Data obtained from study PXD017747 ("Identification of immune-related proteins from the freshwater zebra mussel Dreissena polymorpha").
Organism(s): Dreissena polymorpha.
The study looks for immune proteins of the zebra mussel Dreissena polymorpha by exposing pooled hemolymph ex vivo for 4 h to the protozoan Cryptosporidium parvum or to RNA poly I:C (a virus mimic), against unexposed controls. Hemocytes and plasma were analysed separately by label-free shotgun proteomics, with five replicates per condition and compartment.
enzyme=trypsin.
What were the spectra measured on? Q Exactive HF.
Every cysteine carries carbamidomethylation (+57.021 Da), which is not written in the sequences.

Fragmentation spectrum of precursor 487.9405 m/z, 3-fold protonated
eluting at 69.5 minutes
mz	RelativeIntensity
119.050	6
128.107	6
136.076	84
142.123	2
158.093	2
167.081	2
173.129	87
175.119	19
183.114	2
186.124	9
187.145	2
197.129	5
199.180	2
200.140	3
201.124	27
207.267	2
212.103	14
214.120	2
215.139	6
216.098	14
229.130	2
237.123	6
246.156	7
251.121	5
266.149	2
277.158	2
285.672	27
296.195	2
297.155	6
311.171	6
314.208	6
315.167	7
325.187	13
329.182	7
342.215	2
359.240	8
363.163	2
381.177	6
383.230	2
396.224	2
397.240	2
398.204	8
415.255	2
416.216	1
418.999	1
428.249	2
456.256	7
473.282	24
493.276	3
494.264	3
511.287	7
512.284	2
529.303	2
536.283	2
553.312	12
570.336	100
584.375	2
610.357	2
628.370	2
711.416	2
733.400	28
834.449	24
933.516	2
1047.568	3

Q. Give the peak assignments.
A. 570.34 -> y5, 173.13 -> a2, 136.08 -> Imm-Y, 733.40 -> y6, 285.67 -> y5++, 201.12 -> b2, 834.45 -> y7, 473.28 -> y4, 175.12 -> y1, 212.10 -> PN internal, 216.10 -> TN internal, 325.19 -> PNL internal, 553.31 -> y5-NH3, 186.12 -> NV-CO internal, 359.24 -> y3, 315.17 -> TNV internal, 511.29 -> b5-H2O, 456.26 -> y4-NH3, 329.18 -> LTN internal, 246.16 -> y2, 297.16 -> TNV-H2O internal, 314.21 -> b3, 311.17 -> LTN-H2O internal, 215.14 -> LT internal, 197.13 -> LT-H2O internal, 1047.57 -> y9, 214.12 -> NV internal, 158.09 -> y1-NH3, 396.22 -> PNLA internal, 415.26 -> b4, 229.13 -> y2-NH3, 187.15 -> LT-CO internal, 933.52 -> y8, 277.16 -> y5-NH3++, 183.11 -> b2-H2O, 529.30 -> b5, 342.22 -> y3-NH3, 610.36 -> b6-H2O, 296.20 -> b3-H2O, 428.25 -> LTNV internal, 628.37 -> b6, 416.22 -> TNVT internal

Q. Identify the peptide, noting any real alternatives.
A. SILTNVTYPNLAR (secure)

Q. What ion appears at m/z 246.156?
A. The ion at m/z 246.156 is y2, corresponding to the last 2 residues (AR), charge 1+.